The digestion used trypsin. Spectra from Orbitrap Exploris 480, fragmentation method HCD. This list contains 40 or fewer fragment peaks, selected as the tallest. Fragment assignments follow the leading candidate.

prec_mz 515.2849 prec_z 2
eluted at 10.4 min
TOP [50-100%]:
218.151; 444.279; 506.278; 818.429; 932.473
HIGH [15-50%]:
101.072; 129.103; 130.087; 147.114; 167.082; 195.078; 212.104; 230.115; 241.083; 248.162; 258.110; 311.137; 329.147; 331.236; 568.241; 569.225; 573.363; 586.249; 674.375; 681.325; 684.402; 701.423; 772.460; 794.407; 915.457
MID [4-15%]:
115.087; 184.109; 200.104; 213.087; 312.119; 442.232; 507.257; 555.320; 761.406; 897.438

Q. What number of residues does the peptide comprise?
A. 9 residues long.

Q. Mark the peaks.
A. 147.114 (y1 +K); 218.151 (y2 +A); 331.236 (y3 +I); 573.363 (y5 +EI); 701.423 (y6 +Q); 772.460 (y7 +A); 258.110 (b2 +QE); 329.147 (b3 +A); 586.249 (b5 +QE); 129.103 (y1-H2O); 130.087 (y1-NH3); 684.402 (y6-NH3); 241.083 (b2-NH3); 311.137 (b3-H2O); 312.119 (b3-NH3); 568.241 (b5-H2O); 569.225 (b5-NH3); 681.325 (b6-H2O); 794.407 (b7-H2O); 101.072 (a1); 230.115 (a2); 506.278 (precursor-H2O²⁺); 200.104 (internal AQ); 442.232 (internal AQEI)

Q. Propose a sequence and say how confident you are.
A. {"QEAQEIIAK": 0.99}

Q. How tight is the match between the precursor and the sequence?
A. The calculated m/z comes out at 515.2824, for an error of +4.9 ppm.

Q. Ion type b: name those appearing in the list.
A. b2, b3 and b5.

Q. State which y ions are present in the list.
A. y1, y2, y3, y5, y6 and y7.

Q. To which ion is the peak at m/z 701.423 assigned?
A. What appears at m/z 701.423 is y6, namely the last 6 residues (QEIIAK), charge 1+.